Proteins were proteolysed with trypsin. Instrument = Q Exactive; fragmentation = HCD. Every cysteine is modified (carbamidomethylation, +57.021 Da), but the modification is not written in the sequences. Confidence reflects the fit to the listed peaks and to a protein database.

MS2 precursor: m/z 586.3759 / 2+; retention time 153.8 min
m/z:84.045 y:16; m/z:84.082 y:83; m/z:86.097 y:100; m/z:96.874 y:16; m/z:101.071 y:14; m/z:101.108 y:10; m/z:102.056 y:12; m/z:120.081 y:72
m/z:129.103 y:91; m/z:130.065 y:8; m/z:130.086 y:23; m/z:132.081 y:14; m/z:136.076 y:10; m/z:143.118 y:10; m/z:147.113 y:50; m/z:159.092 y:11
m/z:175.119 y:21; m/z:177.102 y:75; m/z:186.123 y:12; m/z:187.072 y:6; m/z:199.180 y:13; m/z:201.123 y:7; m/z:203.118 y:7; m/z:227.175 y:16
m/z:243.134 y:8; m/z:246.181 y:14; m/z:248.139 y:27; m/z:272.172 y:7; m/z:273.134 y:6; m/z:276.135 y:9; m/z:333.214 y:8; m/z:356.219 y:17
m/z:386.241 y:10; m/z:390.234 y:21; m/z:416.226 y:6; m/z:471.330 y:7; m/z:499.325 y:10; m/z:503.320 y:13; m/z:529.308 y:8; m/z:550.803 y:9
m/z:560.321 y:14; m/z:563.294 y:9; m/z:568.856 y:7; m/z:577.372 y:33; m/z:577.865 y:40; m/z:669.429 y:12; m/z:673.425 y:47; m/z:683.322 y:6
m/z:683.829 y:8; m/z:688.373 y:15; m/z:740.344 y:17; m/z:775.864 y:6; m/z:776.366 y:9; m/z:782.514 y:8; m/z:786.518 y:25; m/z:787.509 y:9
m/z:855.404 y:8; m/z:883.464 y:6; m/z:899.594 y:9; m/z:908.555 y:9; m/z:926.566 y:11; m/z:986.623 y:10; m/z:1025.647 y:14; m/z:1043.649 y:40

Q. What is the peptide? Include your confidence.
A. KGSLLGIIGSVK - 99%

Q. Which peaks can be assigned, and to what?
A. {"L/I immonium": 86.10, "y1-18": 129.10, "K-17 immonium": 84.08, "y1": 147.11, "y7": 673.43, "y11": 1043.65, "parent-17^2+": 577.87, "parent-18^2+": 577.37, "y8": 786.52, "y1-17": 130.09, "y4": 390.23, "internal-LL": 227.18, "b11": 1025.65, "y2": 246.18, "internal-LL-28": 199.18, "y5": 503.32, "b2": 186.12, "b7": 669.43, "b10": 926.57, "b5": 499.33, "y10": 986.62, "a1": 101.11, "b4": 386.24, "b10-18": 908.56, "y9": 899.59, "y3": 333.21, "b8": 782.51, "a5": 471.33, "internal-SL": 201.12}